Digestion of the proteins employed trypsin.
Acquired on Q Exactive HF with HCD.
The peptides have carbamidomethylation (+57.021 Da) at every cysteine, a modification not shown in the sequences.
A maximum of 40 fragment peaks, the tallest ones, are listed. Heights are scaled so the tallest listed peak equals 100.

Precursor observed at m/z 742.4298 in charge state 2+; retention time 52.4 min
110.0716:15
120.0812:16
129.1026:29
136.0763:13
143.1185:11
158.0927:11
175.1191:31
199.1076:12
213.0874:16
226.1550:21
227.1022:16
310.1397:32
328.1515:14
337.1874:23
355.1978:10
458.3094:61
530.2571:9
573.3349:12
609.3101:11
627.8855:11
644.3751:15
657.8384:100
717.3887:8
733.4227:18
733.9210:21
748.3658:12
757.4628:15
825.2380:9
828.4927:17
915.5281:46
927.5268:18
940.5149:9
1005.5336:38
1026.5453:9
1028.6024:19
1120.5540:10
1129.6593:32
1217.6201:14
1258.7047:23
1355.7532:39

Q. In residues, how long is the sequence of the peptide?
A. Peptide length = 14 residues.

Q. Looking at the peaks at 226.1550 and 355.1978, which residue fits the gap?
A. Taking the difference yields 129.0428, in agreement with glutamate (E), residue mass 129.0426.

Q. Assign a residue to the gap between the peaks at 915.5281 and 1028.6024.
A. The gap comes to 113.0743. The residue that fits is leucine or isoleucine (L/I), residue mass 113.0841.

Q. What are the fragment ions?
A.
y1 +R	175.1191
y4 +LGI	458.3094
y5 +D	573.3349
y6 +A	644.3751
y7 +L	757.4628
y8 +A	828.4927
y9 +S	915.5281
y10 +L	1028.6024
y11 +T	1129.6593
y12 +E	1258.7047
y13 +P	1355.7532
b2 +KP	226.1550
b3 +E	355.1978
b10	1026.5453
y1-17	158.0927
b3-18	337.1874
precursor-18^2+	733.4227
precursor-17^2+	733.9210
int PE-28	199.1076
int PE	227.1022
int PET-18	310.1397
int PET	328.1515

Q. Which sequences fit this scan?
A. KPETLSALADLGIR, 99%

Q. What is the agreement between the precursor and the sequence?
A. We calculate m/z 742.4276, so the error is +3.0 ppm.

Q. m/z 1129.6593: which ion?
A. The ion y11 gives the peak at m/z 1129.6593; it corresponds to the last 11 residues (TLSALADLGIR), charge 1+.

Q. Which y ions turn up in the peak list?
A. y1, y4, y5, y6, y7, y8, y9, y10, y11, y12 and y13.

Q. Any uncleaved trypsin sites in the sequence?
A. No, none.